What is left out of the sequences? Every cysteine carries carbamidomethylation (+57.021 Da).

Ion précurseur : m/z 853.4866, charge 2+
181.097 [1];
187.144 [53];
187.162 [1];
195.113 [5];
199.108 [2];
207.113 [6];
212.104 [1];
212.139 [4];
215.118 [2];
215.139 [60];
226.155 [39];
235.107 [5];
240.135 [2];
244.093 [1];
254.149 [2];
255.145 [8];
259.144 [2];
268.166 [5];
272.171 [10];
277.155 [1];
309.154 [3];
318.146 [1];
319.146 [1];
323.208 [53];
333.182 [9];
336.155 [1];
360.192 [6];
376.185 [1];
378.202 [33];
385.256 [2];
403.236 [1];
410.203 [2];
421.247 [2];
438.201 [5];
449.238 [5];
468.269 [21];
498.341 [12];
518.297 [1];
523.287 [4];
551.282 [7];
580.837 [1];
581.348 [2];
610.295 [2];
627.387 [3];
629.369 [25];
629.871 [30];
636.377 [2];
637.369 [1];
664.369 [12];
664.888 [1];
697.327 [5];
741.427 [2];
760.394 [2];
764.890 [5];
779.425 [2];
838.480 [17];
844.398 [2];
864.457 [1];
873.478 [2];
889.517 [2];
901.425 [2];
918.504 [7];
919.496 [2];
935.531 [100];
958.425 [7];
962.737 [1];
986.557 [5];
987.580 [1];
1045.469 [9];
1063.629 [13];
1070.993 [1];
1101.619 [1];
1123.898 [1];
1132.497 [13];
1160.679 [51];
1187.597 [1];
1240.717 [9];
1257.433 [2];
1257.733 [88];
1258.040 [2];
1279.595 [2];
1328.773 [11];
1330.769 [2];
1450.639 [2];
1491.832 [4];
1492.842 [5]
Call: TLYAPPKPPNELLPR (near certain)
Modified residues: none
Elemental formula: C80H128N20O21
Mass error: +1.4 ppm
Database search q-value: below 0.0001
Protein match: Uncharacterized protein (LMXM_19_0520, E9AS04)
Location: 122-136
Species: Leishmania mexicana
Precursor neutral mass: 1704.959 Da
Stretches of unproven order: T1-L2, P14-R15
Explained peaks: 935.531 y8 | 1257.733 y11 | 215.139 b2 | 187.144 a2 | 323.208 internal PPK | 1160.679 y10 | 226.155 internal PK | 378.202 b3 | 629.871 y11^2 iso1 | 629.369 y11^2 | 468.269 y8^2 | 838.480 y7 | 1063.629 y9 | 498.341 y4 | 664.369 internal PPNELL | 1328.773 y12 | 272.171 y2 | 1240.717 y11-NH3 | 255.145 y2-NH3 | 918.504 y8-NH3 | 551.282 internal PPNEL | 207.113 internal YA-CO | 360.192 b3-H2O | 438.201 internal PPNE | 1492.842 y13 iso1 | 195.113 internal PP | 449.238 b4 | 235.107 internal YA | 1491.832 y13 | 627.387 y5 | 309.154 internal PPN | 741.427 y6 | 385.256 y3 | 421.247 a4 | 212.104 internal PN | 664.888 y12^2 | 277.155 internal LY | 244.093 internal NE
Probably mixed in: GSLGGGFSSGGFSGGSFSR, 2+, precursor 854.39. Ions: 610.295 y6 | 697.327 y7 | 844.398 y8 | 1045.469 y11 | 1132.497 y12 | 1450.639 y16

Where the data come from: The sample was obtained from Leishmania mexicana MHOM/GT/2001/U1103. Experimental condition: strain: MHOM/GT/2001/U1103 Cas9 T7; material: flagellar skeletons (axonemes) of promastigotes; genotype: parental (Cas9 T7); extract: detergent- and salt-insoluble flagellar skeleton fraction. Protease: trypsin. Instrument used: Q Exactive. Fragmentation used: HCD.